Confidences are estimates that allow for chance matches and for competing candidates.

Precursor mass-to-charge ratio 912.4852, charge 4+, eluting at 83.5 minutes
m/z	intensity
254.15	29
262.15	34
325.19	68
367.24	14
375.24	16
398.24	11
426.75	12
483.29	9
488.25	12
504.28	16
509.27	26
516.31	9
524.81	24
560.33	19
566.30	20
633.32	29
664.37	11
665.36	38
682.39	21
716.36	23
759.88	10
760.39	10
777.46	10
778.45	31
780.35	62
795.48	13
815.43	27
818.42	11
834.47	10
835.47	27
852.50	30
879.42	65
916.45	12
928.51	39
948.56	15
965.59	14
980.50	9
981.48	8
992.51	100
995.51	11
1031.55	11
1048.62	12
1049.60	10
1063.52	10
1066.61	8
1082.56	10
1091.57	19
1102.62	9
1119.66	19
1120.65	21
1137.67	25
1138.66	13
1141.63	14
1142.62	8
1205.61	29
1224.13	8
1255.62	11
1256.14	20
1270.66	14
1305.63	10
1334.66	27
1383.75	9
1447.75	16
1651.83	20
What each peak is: y2 +SR at 262.15; y3 +I at 375.24; y4 +E at 504.28; y5 +E at 633.32; y6 +M(+15.99) at 780.35; y7 +V at 879.42; y8 +L at 992.51; y9 +V at 1091.57; y10 +N at 1205.61; y11 +E at 1334.66; y12 +L at 1447.75; y14 +GF at 1651.83; y23++ at 1255.62; b7 at 682.39; b8 +L at 795.48; b9 +G at 852.50; b10 +I at 965.59; b11 +T at 1066.61; b12 +A at 1137.67; y6-CH4SO at 716.36; y7-CH4SO at 815.43; y8-CH4SO at 928.51; y8-NH3++ at 488.25; y11-CH4SO at 1270.66; y12-CH4SO at 1383.75; b5-NH3 at 509.27; b6-NH3 at 566.30; b7-H2O at 664.37; b7-NH3 at 665.36; b8-H2O at 777.46; b8-NH3 at 778.45; b9-H2O at 834.47; b9-NH3 at 835.47; b10-NH3 at 948.56; b11-H2O at 1048.62; b11-NH3 at 1049.60; b12-H2O at 1119.66; b12-NH3 at 1120.65; int. PVQ at 325.19; int. LGNL at 398.24
Candidates, best first:
1. QLGNLGVLGITAPVQYGGSGLGFLENVLVM(+15.99)EEISR (0.99)
Mods: oxidation on M30
Chemical formula: C162H264N42O51S
Calculated mass: 3645.9076 Da
Intensity explained: 77%
Bonds covered: 18 of 34
Source protein: Isovaleryl-CoA dehydrogenase, mitochondrial (IVD, Q3SZI8)
Protein positions: 86-120
Measured neutral mass: 3645.912 Da
Stretches of unproven order: Q1-V7, P13-L21, G22-F23, S34-R35

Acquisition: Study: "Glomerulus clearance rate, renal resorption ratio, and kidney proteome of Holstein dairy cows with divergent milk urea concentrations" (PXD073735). The sample was taken from Bos taurus. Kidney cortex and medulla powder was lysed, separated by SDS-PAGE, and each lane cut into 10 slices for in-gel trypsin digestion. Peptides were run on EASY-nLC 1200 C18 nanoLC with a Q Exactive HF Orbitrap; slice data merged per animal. Recorded for this sample: strain: German Holstein; material: kidney cortex and medulla; medium: total mixed ration, 15% crude protein. The protease used was trypsin. MS used: Q Exactive HF.